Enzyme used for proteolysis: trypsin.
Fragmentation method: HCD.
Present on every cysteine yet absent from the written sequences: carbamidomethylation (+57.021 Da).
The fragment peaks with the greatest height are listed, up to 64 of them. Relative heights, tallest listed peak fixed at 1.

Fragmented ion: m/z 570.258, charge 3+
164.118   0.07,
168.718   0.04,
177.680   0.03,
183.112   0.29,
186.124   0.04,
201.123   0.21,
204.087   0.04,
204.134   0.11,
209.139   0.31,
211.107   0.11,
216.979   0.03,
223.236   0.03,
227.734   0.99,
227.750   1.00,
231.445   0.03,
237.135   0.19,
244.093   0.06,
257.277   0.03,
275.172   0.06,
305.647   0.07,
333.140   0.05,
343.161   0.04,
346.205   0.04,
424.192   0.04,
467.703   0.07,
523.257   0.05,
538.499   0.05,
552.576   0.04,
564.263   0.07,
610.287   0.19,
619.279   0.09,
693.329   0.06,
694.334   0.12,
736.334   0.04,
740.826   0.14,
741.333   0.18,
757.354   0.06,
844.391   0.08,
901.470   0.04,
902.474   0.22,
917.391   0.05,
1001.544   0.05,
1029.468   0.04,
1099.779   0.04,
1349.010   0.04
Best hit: EVDQAHGQSFSSSAMK
Confidence: 90%
Monoisotopic mass: 1707.7522 Da | Intensity explained: 27% | Cleavages seen: 7 of 15 | Measured neutral mass: 1707.752 Da
Fragment annotation: 201.123 is a2, 211.107 is b2-H2O, 305.647 is y6^2, 333.140 is int. SSSA, 343.161 is int. VDQ, 424.192 is b8-H2O^2, 467.703 is b9-H2O^2, 523.257 is y5, 564.263 is parent-H2O^3, 610.287 is y6, 619.279 is y12^2, 740.826 is y14^2, 741.333 is y14^2 13C, 757.354 is y7, 844.391 is y8, 1029.468 is y10